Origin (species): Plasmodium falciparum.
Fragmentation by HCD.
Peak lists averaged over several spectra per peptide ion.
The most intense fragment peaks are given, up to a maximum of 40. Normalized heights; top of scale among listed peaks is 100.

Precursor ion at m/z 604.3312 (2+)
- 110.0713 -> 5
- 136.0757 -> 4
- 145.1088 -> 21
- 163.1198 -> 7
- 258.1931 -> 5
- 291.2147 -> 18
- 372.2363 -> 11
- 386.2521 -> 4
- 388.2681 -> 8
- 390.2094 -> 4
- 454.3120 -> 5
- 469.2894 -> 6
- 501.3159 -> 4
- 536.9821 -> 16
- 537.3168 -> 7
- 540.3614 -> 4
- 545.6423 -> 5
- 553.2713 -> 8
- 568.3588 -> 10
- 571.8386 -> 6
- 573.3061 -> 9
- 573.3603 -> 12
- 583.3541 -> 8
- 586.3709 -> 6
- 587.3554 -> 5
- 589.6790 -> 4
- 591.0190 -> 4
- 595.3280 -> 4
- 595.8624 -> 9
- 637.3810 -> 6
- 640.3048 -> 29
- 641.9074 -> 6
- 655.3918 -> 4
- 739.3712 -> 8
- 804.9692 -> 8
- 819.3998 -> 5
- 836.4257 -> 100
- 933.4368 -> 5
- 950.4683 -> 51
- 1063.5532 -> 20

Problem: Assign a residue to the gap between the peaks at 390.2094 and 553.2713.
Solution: For a gap of 163.0619, the match is tyrosine (Y), with residue mass 163.0633.

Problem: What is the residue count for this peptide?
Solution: Its length is 9 residues.

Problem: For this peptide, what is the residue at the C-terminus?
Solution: That is arginine (R).

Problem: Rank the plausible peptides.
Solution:
1. [+144.1021]-LNPVSYNTR 99%

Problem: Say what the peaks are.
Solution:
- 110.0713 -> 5 none
- 136.0757 -> 4 Y immonium
- 145.1088 -> 21 tag ion
- 163.1198 -> 7 none
- 258.1931 -> 5 b1
- 291.2147 -> 18 none
- 372.2363 -> 11 b2
- 386.2521 -> 4 none
- 388.2681 -> 8 none
- 390.2094 -> 4 y3
- 454.3120 -> 5 none
- 469.2894 -> 6 b3
- 501.3159 -> 4 none
- 536.9821 -> 16 none
- 537.3168 -> 7 none
- 540.3614 -> 4 a4
- 545.6423 -> 5 none
- 553.2713 -> 8 y4
- 568.3588 -> 10 b4
- 571.8386 -> 6 none
- 573.3061 -> 9 none
- 573.3603 -> 12 none
- 583.3541 -> 8 none
- 586.3709 -> 6 none
- 587.3554 -> 5 none
- 589.6790 -> 4 none
- 591.0190 -> 4 none
- 595.3280 -> 4 precursor-H2O^2+
- 595.8624 -> 9 none
- 637.3810 -> 6 b5-H2O
- 640.3048 -> 29 y5
- 641.9074 -> 6 none
- 655.3918 -> 4 b5
- 739.3712 -> 8 y6
- 804.9692 -> 8 none
- 819.3998 -> 5 y7-NH3
- 836.4257 -> 100 y7
- 933.4368 -> 5 y8-NH3
- 950.4683 -> 51 y8
- 1063.5532 -> 20 none

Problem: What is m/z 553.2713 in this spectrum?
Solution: It is y4 at m/z 553.2713: the last 4 residues (YNTR), charge 1+.

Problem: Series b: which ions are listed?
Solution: b1, b2, b3, b4 and b5.